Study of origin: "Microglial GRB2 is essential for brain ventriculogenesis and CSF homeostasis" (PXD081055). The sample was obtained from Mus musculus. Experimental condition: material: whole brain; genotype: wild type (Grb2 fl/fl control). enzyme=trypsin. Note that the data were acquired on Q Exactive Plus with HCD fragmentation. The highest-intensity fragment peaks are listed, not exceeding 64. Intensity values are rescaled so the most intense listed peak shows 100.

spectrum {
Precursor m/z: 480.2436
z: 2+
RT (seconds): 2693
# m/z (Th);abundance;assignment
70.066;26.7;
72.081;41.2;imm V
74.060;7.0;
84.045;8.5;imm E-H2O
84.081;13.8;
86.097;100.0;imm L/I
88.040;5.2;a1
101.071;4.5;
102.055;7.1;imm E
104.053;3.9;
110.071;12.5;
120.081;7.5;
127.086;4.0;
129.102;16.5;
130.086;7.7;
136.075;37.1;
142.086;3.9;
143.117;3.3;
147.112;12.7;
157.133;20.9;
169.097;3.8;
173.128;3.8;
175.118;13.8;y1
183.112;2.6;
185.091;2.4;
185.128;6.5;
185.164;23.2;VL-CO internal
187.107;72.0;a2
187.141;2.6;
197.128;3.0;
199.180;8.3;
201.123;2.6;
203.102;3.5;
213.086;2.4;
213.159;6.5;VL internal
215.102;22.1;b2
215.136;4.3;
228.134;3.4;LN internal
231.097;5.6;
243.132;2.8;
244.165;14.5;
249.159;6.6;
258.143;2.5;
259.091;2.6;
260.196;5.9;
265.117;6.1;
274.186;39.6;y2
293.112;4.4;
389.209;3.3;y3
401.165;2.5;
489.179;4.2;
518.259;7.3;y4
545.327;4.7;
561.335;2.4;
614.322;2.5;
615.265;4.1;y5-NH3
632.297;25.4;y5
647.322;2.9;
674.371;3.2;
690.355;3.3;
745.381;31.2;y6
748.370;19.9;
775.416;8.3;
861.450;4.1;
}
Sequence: DVLNEDVR (0.99)
Mods: none; Elemental formula: C39H66N12O16; Error: +0.7 ppm; Share of listed intensity explained: 55%; Bond coverage: 6 of 7; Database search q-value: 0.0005; Measured neutral mass: 958.473 Da; Stretches of unproven order: D1-V2